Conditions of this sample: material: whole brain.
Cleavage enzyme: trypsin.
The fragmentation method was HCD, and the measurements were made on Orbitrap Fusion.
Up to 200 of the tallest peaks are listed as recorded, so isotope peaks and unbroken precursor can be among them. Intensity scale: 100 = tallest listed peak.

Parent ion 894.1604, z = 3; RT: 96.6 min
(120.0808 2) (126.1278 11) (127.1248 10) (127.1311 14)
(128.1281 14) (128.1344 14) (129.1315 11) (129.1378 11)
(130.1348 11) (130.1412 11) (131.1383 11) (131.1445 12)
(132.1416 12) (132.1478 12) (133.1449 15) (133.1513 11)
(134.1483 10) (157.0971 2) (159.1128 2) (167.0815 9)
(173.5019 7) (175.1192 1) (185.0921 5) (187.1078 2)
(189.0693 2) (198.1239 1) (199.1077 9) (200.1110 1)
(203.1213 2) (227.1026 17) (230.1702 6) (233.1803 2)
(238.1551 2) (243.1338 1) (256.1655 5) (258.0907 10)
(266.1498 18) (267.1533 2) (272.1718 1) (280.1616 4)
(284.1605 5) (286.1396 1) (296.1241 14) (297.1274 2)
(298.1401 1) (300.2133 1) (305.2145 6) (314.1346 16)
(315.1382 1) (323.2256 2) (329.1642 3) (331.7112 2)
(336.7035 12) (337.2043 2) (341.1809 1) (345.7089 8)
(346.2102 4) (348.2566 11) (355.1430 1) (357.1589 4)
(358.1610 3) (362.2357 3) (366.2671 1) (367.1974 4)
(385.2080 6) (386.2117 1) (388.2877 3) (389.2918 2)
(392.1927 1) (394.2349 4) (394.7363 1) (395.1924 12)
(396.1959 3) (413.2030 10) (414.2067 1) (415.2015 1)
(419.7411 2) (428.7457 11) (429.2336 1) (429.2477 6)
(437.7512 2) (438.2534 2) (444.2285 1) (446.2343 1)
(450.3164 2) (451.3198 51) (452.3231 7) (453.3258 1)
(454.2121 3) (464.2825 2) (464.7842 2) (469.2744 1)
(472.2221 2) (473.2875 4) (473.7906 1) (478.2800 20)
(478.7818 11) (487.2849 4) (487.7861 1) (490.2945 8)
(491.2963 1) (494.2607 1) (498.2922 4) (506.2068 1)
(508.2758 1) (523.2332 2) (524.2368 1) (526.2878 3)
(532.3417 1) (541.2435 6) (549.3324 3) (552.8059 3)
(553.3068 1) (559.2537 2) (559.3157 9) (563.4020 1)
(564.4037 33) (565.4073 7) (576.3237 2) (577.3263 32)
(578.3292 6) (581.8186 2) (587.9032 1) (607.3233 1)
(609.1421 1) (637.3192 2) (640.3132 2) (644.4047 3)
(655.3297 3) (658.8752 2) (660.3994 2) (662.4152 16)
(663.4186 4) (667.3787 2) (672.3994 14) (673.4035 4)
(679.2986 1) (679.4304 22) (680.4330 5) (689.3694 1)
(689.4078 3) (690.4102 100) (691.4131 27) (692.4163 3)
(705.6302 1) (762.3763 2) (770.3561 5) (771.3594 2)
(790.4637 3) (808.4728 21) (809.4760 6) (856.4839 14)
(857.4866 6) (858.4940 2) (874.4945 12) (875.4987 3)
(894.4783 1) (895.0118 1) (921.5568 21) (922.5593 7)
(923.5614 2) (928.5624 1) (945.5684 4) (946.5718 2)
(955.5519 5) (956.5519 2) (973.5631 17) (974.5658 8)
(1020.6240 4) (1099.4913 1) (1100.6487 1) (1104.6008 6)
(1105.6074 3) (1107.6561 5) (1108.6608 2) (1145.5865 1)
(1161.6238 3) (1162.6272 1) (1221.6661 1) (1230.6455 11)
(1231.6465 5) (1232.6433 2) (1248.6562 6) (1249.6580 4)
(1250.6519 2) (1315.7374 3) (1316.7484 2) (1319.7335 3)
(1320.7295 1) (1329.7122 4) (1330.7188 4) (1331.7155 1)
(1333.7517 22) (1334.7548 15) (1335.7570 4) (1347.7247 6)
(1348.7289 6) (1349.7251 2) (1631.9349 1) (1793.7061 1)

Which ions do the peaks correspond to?
ion	m/z
y1+ +K(+304.21)	451.3198
y2+ +I	564.4037
y3+ +D	679.4304
y4+ +E	808.4728
y5+ +L	921.5568
y6+ +V	1020.6240
y7+ +S	1107.6561
y9+ +PE	1333.7517
y9++	667.3787
b1+ +(+304.21)-G	362.2357
b2+ +Q	490.2945
b3+ +S	577.3263
b4+ +L	690.4102
b6+ +PS	874.4945
b7+ +V	973.5631
b8+ +M	1104.6008
b9+ +G	1161.6238
b10+ +S	1248.6562
b11+ +V	1347.7247
y4-H2O+	790.4637
y9-H2O+	1315.7374
b3-H2O+	559.3157
b4-H2O+	672.3994
b6-H2O+	856.4839
b7-H2O+	955.5519
b10-H2O+	1230.6455
b11-H2O+	1329.7122
a3+	549.3324
a4+	662.4152
a7+	945.5684
a11+	1319.7335
internal PS-CO	157.0971
internal SV-CO	159.1128
internal PS-H2O	167.0815
internal PS	185.0921
internal SV	187.1078
internal MG	189.0693
internal PE-CO	199.1077
internal PE	227.1026
internal LE	243.1338
internal PSV-H2O	266.1498
internal PSV	284.1605
internal PES-H2O	296.1241
internal PES	314.1346
internal GSVP	341.1809
internal LED	358.1610
internal SLPS	385.2080
internal SVPE	413.2030
internal PSVM	415.2015
internal ESVL	429.2336
internal PSVMG	472.2221
internal PESVL	526.2878
internal PSVMGS	559.2537
internal PESVLE	655.3297
whole tag	305.2145
tag reporter	126.1278
tag reporter	127.1248
tag reporter	127.1311
tag reporter	128.1281
tag reporter	128.1344
tag reporter	129.1315
tag reporter	129.1378
tag reporter	130.1348
tag reporter	130.1412
tag reporter	131.1383
tag reporter	131.1445
tag reporter	132.1416
tag reporter	132.1478
tag reporter	133.1449
tag reporter	133.1513
tag reporter	134.1483
internal PE-CO isotope	200.1110
internal PSV-H2O isotope	267.1533
internal PES-H2O isotope	297.1274
internal PES isotope	315.1382
internal SLPS isotope	386.2117
internal SVPE isotope	414.2067
y1+ isotope	452.3231
y1+ 2nd isotope	453.3258
b2+ isotope	491.2963
y2+ isotope	565.4073
b3+ isotope	578.3292
a4+ isotope	663.4186
b4-H2O+ isotope	673.4035
y3+ isotope	680.4330
b4+ isotope	691.4131
b4+ 2nd isotope	692.4163
y4+ isotope	809.4760
b6-H2O+ isotope	857.4866
b6-H2O+ 2nd isotope	858.4940
b6+ isotope	875.4987
y5+ isotope	922.5593
y5+ 2nd isotope	923.5614
a7+ isotope	946.5718
b7-H2O+ isotope	956.5519
b7+ isotope	974.5658
b8+ isotope	1105.6074
y7+ isotope	1108.6608
b9+ isotope	1162.6272
b10-H2O+ isotope	1231.6465
b10-H2O+ 2nd isotope	1232.6433
b10+ isotope	1249.6580
b10+ 2nd isotope	1250.6519
y9-H2O+ isotope	1316.7484
a11+ isotope	1320.7295
b11-H2O+ isotope	1330.7188
b11-H2O+ 2nd isotope	1331.7155
y9+ isotope	1334.7548
y9+ 2nd isotope	1335.7570
b11+ isotope	1348.7289
b11+ 2nd isotope	1349.7251

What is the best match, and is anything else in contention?
(+304.21)-GQSLPSVMGSVPESVLEDIK(+304.21)
Certainty: confident, 99%
Other contenders: none in contention

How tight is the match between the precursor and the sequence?
The theoretical m/z is 894.1623, which gives an error of -2.1 ppm.